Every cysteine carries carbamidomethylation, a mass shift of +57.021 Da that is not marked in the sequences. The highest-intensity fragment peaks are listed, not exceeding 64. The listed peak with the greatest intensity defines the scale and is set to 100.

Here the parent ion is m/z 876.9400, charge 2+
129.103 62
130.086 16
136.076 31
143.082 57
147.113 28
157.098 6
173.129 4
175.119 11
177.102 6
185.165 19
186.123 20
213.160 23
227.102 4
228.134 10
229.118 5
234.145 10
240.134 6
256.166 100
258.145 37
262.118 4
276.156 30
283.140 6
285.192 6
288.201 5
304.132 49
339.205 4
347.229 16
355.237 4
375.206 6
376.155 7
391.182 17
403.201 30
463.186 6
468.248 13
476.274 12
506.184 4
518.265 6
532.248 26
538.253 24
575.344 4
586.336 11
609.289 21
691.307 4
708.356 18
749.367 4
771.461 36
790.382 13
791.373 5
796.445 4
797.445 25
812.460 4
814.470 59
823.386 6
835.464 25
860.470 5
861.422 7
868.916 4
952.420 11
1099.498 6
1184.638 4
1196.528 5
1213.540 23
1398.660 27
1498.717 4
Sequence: (+43.01)-VLVGKNFEDVAFDEK
Confidence in the match: confident
Modifications: carbamylation on the N-terminus | Formula: C79H121N19O26 | Monoisotopic mass: 1751.8730 Da | Matched intensity: 54% | Bonds covered: 13 of 14 | Protein match: Protein disulfide-isomerase (P4HB, P07237) | Measured neutral mass: 1751.865 Da | Residues whose order the peaks leave open: G4-K5
Peak identities: y(1) = 147.11, y(2) = 276.16, y(3) = 391.18, y(4) = 538.25, y(5) = 609.29, y(6) = 708.36, y(7) = 823.39, y(8) = 952.42, y(9) = 1099.50, y(10) = 1213.54, y(12) = 1398.66, y(13)++ = 749.37, b(1) = 143.08, b(2) = 256.17, b(3) = 355.24, y(1)-H2O = 129.10, y(1)-NH3 = 130.09, y(2)-H2O = 258.15, int. VG = 157.10, int. LV-CO = 185.17, int. GK = 186.12, int. LV = 213.16, int. NF = 262.12, int. VGK = 285.19, int. AFDE = 463.19

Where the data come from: The sample under study is from Homo sapiens. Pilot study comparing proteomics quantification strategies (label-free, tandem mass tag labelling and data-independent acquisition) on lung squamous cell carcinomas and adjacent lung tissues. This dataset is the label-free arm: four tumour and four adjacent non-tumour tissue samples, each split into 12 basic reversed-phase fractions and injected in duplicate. Experimental condition: material: lung tissue; clinical group: lung squamous cell carcinoma tumor; method: label-free LC-MS/MS, Q Exactive, basic reversed-phase fractionation; fraction: bRPLC fraction 03. Proteins were digested with trypsin. Precursors were fragmented using HCD.